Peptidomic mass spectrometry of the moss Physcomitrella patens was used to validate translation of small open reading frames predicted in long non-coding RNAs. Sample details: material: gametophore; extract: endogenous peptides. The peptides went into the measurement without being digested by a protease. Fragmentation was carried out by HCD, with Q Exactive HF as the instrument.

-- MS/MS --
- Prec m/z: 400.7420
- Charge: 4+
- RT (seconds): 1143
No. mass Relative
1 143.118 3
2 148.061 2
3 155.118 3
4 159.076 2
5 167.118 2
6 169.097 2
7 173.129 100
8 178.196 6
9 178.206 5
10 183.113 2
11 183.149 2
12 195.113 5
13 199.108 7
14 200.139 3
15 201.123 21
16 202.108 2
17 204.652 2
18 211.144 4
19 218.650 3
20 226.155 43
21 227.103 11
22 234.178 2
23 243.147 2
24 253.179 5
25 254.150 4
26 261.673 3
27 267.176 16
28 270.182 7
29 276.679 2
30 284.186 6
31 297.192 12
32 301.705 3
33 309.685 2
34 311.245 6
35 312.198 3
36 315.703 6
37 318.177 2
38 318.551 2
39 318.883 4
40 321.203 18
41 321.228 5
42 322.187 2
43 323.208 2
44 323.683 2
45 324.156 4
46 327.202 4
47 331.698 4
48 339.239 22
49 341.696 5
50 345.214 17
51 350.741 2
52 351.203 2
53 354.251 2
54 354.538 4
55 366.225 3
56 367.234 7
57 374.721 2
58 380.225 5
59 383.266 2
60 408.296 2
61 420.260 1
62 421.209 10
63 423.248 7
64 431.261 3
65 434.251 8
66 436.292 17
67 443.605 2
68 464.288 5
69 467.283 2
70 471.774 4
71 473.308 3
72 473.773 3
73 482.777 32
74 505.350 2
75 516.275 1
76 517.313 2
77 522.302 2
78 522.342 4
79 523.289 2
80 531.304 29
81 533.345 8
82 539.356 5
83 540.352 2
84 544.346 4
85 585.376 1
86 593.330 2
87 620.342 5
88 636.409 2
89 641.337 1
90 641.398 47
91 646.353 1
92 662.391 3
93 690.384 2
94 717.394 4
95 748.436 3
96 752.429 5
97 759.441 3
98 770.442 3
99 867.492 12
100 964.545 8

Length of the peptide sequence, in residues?
15 residues in total.

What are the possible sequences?
TVPKIPPPEPAKPKT
Match confidence: very strong, 99%
Could also be: none

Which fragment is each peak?
mz,ion
167.118,internal-PP-CO
169.097,internal-PA
173.129,a2
183.113,b2-H2O
183.149,internal-IP-CO
195.113,internal-PP
199.108,internal-PE-CO
200.139,internal-AK
201.123,b2
211.144,internal-IP
226.155,internal-PK
227.103,internal-PE
270.182,b5²⁺
297.192,internal-PAK
312.198,y6-H2O²⁺
321.203,y6²⁺
322.187,y9³⁺
324.156,internal-PPE
327.202,y3-H2O
339.239,internal-PKI
345.214,y3
354.251,internal-KPK
354.538,y10³⁺
367.234,b7²⁺
421.209,internal-PPPE
434.251,y8²⁺
436.292,internal-PKIP
467.283,y13³⁺
471.774,b9-NH3²⁺
473.308,y4
473.773,y9-H2O²⁺
482.777,y9²⁺
522.302,y10-H2O²⁺
522.342,internal-PAKPK
523.289,internal-PEPAK
531.304,y10²⁺
533.345,internal-PKIPP
539.356,b5
544.346,y5
620.342,internal-PPEPAK
636.409,b6
641.398,y6
752.429,y7-H2O
770.442,y7
867.492,y8
964.545,y9